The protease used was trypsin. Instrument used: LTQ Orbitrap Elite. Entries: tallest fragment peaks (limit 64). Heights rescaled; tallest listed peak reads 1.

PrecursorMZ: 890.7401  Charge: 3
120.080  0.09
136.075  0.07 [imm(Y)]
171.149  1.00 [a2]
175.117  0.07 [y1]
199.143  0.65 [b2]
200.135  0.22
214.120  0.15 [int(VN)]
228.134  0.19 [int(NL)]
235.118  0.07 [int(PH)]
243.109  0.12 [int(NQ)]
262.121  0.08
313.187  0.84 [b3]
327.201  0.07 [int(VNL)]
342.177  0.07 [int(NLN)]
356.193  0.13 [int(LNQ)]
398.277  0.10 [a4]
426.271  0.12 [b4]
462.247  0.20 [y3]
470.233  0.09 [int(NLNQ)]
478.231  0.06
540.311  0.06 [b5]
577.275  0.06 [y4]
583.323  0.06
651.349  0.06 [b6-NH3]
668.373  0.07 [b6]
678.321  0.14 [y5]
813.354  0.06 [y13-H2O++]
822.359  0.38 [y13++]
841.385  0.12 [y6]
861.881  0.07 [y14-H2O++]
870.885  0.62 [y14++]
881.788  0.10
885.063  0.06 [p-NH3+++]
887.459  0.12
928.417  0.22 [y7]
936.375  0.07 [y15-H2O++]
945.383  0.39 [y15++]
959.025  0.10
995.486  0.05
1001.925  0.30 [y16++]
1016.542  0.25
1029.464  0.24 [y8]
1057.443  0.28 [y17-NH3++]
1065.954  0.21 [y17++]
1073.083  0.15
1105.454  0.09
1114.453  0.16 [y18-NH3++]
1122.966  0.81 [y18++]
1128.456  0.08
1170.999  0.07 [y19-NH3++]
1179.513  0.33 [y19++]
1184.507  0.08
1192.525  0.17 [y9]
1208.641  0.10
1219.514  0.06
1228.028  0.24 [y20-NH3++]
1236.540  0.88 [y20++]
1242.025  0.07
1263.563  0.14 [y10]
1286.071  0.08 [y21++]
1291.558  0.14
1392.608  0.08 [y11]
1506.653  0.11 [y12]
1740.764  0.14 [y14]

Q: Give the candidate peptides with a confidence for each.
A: VVNLNQLC(+45.99)PHNEAYTSYTDWTR
Posterior probability: 0.99